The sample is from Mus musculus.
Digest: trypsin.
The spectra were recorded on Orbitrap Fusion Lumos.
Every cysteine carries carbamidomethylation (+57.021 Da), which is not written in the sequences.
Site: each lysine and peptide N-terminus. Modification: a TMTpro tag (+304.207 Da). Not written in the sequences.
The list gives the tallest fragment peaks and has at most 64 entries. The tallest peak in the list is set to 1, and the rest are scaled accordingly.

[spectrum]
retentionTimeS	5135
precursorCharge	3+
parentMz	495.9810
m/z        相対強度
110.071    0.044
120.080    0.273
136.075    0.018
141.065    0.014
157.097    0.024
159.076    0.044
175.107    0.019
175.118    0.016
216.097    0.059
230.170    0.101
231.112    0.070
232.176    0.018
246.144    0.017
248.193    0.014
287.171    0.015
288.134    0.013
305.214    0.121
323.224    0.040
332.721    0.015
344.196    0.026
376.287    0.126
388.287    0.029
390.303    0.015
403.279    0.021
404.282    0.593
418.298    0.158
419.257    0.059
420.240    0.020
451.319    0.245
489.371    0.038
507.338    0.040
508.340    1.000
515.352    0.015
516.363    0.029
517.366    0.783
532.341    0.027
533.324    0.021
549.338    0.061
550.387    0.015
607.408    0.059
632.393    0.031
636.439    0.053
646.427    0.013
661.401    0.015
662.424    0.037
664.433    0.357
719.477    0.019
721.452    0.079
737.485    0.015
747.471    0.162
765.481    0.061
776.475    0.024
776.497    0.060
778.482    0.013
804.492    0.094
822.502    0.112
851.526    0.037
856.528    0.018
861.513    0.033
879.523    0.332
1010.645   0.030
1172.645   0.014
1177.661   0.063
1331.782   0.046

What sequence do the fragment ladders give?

Precursor neutral mass is 1484.921 Da (m/z 495.9810, charge state 3+).

y ions read from the C-terminal end; the starting point is water plus a proton (19.018):
y1 451.319: +432.301 = K(+304.21)
y2 508.340: +57.021 = G
y3 607.408: +99.068 = V
y ion 721.452: +114.044 = tentatively N, or G + G
What is left from the last y ion to MH+: 764.48 = a gap of unknown composition

The b ladder begins at 1.007 (a proton) and is read from the N-terminus:
b1 404.282: +403.275 = V with the terminal +304.21
b2 517.366: +113.084 = L/I
b3 664.433: +147.067 = F
b4 765.481: +101.048 = T
b5 822.502: +57.021 = G
b6 879.523: +57.021 = G
From: last b ion; to: whole peptide (MH+ - H2O); difference: 588.39 = a gap that could be K(+304.21) + R

The sequence assigned to this spectrum is VIFTGGVGK, and its computed mass is 1484.921 Da. Note that the steps do not separate L from I.

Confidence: very strong
Peak labels: 508.340 -> y(2); 517.366 -> b(2); 404.282 -> b(1); 664.433 -> b(3); 879.523 -> b(6); 120.080 -> imm. F; 451.319 -> y(1); 747.471 -> b(4)-H2O; 376.287 -> a(1); 305.214 -> cleaved tag; 822.502 -> b(5); 804.492 -> b(5)-H2O; 721.452 -> y(5); 765.481 -> b(4); 607.408 -> y(3); 216.097 -> int. TGG; 636.439 -> a(3); 159.076 -> int. TG; 489.371 -> a(2); 851.526 -> a(6); 861.513 -> b(6)-H2O; 157.097 -> int. GV; 332.721 -> y(4)²⁺; 737.485 -> a(4); 141.065 -> int. TG-H2O; 646.427 -> b(3)-H2O